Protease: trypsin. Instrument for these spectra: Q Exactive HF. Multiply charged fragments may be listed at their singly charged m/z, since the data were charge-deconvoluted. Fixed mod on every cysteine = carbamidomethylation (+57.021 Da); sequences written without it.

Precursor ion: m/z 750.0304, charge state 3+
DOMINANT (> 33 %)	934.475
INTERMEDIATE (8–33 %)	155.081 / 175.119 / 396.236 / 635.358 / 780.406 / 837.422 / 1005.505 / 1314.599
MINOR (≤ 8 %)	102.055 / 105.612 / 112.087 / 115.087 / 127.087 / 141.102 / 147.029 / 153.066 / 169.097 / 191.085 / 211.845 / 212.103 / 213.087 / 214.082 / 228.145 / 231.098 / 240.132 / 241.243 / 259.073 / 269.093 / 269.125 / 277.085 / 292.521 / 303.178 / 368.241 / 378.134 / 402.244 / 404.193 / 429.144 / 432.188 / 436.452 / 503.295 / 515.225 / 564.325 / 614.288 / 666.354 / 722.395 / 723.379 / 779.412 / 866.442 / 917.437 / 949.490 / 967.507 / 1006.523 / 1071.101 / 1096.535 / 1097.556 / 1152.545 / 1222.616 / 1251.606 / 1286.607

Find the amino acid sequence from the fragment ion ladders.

A neutral mass of 2247.069 Da follows from the precursor at m/z 750.0304 with charge 3+.

Take water plus a proton (19.018) as the start and read the y series from the C-terminus:
y1 175.119: +156.101 = R
y2 303.178: +128.059 = Q
y3 402.244: +99.066 = V
y4 503.295: +101.051 = T
y5 666.354: +163.059 = Y
y6 723.379: +57.025 = G
y7 780.406: +57.027 = G
y8 837.422: +57.016 = G
y9 934.475: +97.053 = P
y10 1005.505: +71.030 = A
y11 1152.545: +147.040 = M(+15.99)
The last y ion falls 1095.53 short of MH+, which corresponds to residues left unassigned

Starting from a proton (1.007), the b series reads from the N-terminus:
b2 228.145: +227.138 = perhaps A + R, or L/I + N, or Q + V (order unknown)
b4 396.236: +168.091 = perhaps A + P (order unknown)
b6 564.325: +168.089 = perhaps A + P (order unknown)
b7 635.358: +71.033 = A
b8 722.395: +87.037 = S
b9 779.412: +57.017 = G
b10 866.442: +87.030 = S
b11 967.507: +101.065 = T
b12 1096.535: +129.028 = E
b14 1314.599: +218.064 = perhaps A + M(+15.99), or M + S (order unknown)

Result: [gap 227.138][gap 168.091][gap 168.089]ASGSTEM[Oxidation]APGGGYTVQR, incomplete where a mass is shown.

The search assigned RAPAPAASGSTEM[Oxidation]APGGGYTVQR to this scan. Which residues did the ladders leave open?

227.138 = RA (calculated 227.138)
168.091 = PA (calculated 168.090)
168.089 = PA (calculated 168.090)
The peptide's calculated mass is 2247.070 Da.

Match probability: 0.99
Peak labels: y(9) 934.475 | y(8) 837.422 | b(7) 635.358 | b(4) 396.236 | y(1) 175.119 | y(10) 1005.505 | y(7) 780.406 | b(14) 1314.599 | internal PG 155.081 | b(9) 779.412 | internal AP 169.097 | internal PG-CO 127.087 | Imm-E 102.055 | y(2) 303.178 | b(8) 722.395 | b(12) 1096.535 | internal AP-CO 141.102 | b(10) 866.442 | b(6) 564.325 | a(14) 1286.607 | internal PGGG 269.125 | b(2) 228.145 | internal TE-H2O 213.087 | y(4) 503.295 | internal EM[Oxidation]-H2O 259.073 | b(11) 967.507 | y(6) 723.379 | a(4) 368.241 | y(11) 1152.545 | internal EM[Oxidation] 277.085 | internal PGG 212.103 | internal TEM[Oxidation] 378.134 | y(3) 402.244 | internal PGGGY 432.188 | Imm-R-NH3 112.087 | b(11)-H2O 949.490 | y(5) 666.354 | y(9)-NH3 917.437 | internal APA 240.132 | internal TE 231.098